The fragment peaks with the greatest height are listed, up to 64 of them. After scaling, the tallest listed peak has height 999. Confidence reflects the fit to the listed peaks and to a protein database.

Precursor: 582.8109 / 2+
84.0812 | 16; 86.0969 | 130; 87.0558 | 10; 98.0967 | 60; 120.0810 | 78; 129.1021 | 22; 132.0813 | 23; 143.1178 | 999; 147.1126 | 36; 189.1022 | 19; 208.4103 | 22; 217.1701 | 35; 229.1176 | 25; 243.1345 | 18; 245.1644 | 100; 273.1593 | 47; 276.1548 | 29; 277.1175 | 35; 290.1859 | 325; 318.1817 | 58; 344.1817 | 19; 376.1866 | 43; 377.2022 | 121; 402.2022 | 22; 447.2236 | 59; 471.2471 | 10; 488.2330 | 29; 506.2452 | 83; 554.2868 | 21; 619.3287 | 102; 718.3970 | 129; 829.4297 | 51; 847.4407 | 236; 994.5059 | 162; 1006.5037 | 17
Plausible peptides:
1. (cam)-LFEVIETEK | 85%
2. anything else | 15%
PTMs: carbamidomethylation on the N-terminus; Chemical formula: C53H85N11O18; Theoretical neutral mass: 1163.6074 Da; Error: -0.1 ppm; Share of listed intensity explained: 88%; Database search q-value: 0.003; Residues whose order the peaks leave open: none
Ions assigned: 143.1178 (a1), 290.1859 (a2), 847.4407 (y7), 994.5059 (y8), 86.0969 (immonium L/I), 718.3970 (y6), 377.2022 (y3), 619.3287 (y5), 506.2452 (y4), 120.0810 (immonium F), 447.2236 (b3), 318.1817 (b2), 829.4297 (y7-H2O), 376.1866 (int FEV), 147.1126 (y1), 277.1175 (int FE), 276.1548 (y2), 488.2330 (y4-H2O), 229.1176 (int EV), 129.1021 (y1-H2O), 344.1817 (int IET), 243.1345 (int IE), 84.0812 (immonium K-NH3), 471.2471 (int EVIE)

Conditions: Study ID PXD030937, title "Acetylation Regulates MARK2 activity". The biological material was derived from Homo sapiens. The sample: strain: 293A; material: immunopurified MARK2 gel band from transfected cells; genotype: MARK2-K82R (kinase inactive) overexpression. Protein cleavage by trypsin. Fragmentation by HCD; spectra measured on Q Exactive HF.